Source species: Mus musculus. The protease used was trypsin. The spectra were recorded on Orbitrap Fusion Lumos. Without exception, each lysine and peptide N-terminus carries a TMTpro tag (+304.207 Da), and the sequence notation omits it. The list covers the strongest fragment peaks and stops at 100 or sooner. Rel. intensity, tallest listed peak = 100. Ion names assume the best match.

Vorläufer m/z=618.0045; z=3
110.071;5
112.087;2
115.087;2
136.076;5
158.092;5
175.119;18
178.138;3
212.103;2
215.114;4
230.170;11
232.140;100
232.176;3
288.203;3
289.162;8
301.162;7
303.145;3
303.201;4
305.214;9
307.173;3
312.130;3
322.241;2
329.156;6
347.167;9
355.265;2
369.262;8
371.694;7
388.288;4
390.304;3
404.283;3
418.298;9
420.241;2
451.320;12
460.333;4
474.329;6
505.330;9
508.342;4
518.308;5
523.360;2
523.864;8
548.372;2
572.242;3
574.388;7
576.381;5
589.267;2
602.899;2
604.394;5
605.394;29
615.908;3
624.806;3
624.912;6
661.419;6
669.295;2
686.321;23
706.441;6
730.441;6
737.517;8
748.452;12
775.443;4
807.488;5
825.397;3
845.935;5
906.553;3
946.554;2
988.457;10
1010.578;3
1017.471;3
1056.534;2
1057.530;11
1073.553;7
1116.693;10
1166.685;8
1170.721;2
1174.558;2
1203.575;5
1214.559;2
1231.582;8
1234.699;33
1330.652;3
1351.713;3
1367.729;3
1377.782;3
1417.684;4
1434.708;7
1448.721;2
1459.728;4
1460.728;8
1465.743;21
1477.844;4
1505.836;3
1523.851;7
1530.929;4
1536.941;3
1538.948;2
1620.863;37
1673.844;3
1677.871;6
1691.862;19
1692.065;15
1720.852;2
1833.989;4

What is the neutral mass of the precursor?
A neutral mass of 1850.992 Da follows from (m/z − 1.00728) × 3.

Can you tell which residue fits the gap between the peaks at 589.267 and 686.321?
With a residue mass of 97.053, proline (P) matches the gap of 97.054.

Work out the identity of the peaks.
mz,ion
175.119,y1
232.140,y2
347.167,y3
589.267,y5
686.321,y6
624.806,y11^2
1434.708,y13
418.298,b1
505.330,b2
604.394,b3
661.419,b4
748.452,b5
1010.578,b7
1166.685,b8
1377.782,b10
1505.836,b11
1620.863,b12
158.092,y1-NH3
215.114,y2-NH3
329.156,y3-H2O
572.242,y5-NH3
669.295,y6-NH3
825.397,y7-NH3
988.457,y8-NH3
1174.558,y10-NH3
1231.582,y11-NH3
1330.652,y12-NH3
1417.684,y13-NH3
730.441,b5-H2O
390.304,a1
1477.844,a11
212.103,int PN
112.087,R-NH3 immonium
136.076,Y immonium
305.214,cleaved tag

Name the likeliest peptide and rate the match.
LSVGSVYRPNQN[Deamidated]GR - secure, 99%

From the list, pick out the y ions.
y1, y2, y3, y5, y6, y11 and y13.

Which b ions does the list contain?
b1, b2, b3, b4, b5, b7, b8, b10, b11 and b12.